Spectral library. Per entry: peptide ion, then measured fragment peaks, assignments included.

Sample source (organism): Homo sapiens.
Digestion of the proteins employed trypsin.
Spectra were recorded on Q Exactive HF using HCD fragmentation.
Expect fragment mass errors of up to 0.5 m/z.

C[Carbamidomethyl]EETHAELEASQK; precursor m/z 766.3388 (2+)
	258.26(27%)
	262.11(12%) = a2
	345.31(11%)
	356.22(13%)
	415.16(11%)
	419.17(13%) = b3
	420.13(31%)
	425.06(14%)
	432.17(15%)
	443.17(14%)
	459.08(17%)
	464.25(26%)
	473.10(17%)
	478.97(11%)
	481.18(24%)
	481.86(19%)
	507.67(16%)
	509.68(21%)
	512.61(28%)
	532.40(14%)
	533.12(10%)
	538.88(10%)
	540.23(22%)
	543.91(12%)
	545.11(17%)
	549.04(12%)
	550.97(48%)
	554.15(10%)
	555.13(12%)
	562.24(27%) = y5
	565.47(12%)
	579.02(11%)
	580.30(28%)
	581.27(12%)
	582.12(11%)
	585.42(34%)
	595.62(15%)
	598.50(13%)
	606.37(20%)
	609.57(16%)
	611.37(25%)
	616.40(14%)
	617.71(13%)
	629.30(46%) = a5 or b11^2+
	630.27(10%)
	633.04(15%)
	634.71(29%)
	635.90(40%)
	636.91(13%)
	640.58(17%)
	647.27(10%)
	651.45(19%)
	655.96(18%)
	657.24(19%) = b5
	658.41(13%)
	665.20(19%)
	674.75(11%)
	675.49(27%) = y6
	677.30(12%)
	681.20(11%)
	684.17(35%)
	697.56(14%)
	703.69(16%)
	728.28(30%) = b6
	739.29(10%)
	748.93(13%)
	757.36(25%) = prec-H2O^2+
	758.17(53%) = prec-NH3^2+
	759.61(16%)
	763.45(13%)
	786.77(14%)
	805.12(16%)
	839.49(20%)
	840.41(49%)
	841.47(30%)
	857.33(100%) = b7
	858.49(23%)
	865.53(11%)
	866.56(19%)
	875.54(55%) = y8
	876.73(25%) = y8 iso1
	891.72(10%)
	895.51(11%)
	934.39(11%)
	959.47(11%)
	970.60(15%)
	971.51(26%)
	995.59(10%)
	1009.76(18%)
	1012.55(39%) = y9
	1067.70(11%)
	1069.33(21%)
	1078.53(23%)
	1082.56(46%)
	1100.58(21%)
	1101.48(12%)
	1109.09(12%)
	1153.40(21%)
	1170.72(17%)
	1240.70(15%)
Assignment confidence: near certain, 99%